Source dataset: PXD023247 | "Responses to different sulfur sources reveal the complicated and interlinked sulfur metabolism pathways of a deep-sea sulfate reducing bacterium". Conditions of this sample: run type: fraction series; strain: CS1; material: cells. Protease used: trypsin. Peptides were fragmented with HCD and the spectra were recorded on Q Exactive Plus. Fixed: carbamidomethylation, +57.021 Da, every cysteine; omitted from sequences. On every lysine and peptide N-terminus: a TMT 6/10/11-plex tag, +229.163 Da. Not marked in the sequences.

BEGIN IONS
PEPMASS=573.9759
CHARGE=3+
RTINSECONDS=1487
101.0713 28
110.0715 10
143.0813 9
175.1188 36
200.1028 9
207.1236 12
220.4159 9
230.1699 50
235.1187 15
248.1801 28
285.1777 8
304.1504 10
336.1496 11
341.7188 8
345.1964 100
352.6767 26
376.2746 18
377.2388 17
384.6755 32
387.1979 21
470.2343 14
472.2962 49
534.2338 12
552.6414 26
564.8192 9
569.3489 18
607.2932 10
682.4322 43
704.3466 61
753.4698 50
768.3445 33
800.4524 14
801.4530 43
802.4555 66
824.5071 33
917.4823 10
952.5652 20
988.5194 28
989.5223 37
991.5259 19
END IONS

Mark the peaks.
101.0713 -> Q immonium, 110.0715 -> H immonium, 175.1188 -> y(1), 230.1699 -> whole tag, 304.1504 -> y(5)-CH4SO²⁺, 336.1496 -> y(5)²⁺, 352.6767 -> y(6)-CH4SO²⁺, 384.6755 -> y(6)²⁺, 387.1979 -> y(3), 470.2343 -> y(4)-CH4SO, 472.2962 -> b(2), 534.2338 -> y(4), 552.6414 -> precursor-CH4SO³⁺, 569.3489 -> b(3), 607.2932 -> y(5)-CH4SO, 682.4322 -> b(4), 704.3466 -> y(6)-CH4SO, 753.4698 -> b(5), 768.3445 -> y(6), 824.5071 -> b(6), 952.5652 -> b(7)

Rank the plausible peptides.
LEPLAAQPHM(+15.99)PDR (prob. 0.99)

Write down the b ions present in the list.
b2, b3, b4, b5, b6 and b7.